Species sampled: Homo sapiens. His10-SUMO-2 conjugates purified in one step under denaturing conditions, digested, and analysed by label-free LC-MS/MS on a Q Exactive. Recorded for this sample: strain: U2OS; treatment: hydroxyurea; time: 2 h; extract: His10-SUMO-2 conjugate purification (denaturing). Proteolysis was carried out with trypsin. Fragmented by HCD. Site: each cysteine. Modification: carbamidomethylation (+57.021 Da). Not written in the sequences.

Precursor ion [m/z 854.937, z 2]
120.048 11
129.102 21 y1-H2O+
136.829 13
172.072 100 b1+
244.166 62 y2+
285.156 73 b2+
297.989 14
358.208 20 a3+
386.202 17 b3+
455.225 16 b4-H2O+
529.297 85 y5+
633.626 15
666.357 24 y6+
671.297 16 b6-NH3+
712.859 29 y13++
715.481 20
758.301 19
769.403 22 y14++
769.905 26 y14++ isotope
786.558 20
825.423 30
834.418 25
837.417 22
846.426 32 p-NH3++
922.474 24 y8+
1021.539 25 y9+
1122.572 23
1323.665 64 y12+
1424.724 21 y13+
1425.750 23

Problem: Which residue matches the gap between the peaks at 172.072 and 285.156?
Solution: The step is 113.084; leucine or isoleucine (L/I) has residue mass 113.084 and matches it.

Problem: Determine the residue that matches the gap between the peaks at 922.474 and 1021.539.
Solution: Peak-to-peak difference 99.065; matches valine (V), residue mass 99.068.

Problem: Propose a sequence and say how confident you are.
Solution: (+43.01)-QLTSNTVQQHPSTPK
Confidence: almost certain, 99%

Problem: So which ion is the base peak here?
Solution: The peak at m/z 172.072 is assigned to b1+, which represents the first residue (Q), charge 1+.

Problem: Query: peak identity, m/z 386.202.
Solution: The ion at m/z 386.202 is b3+, corresponding to the first 3 residues (QLT), charge 1+.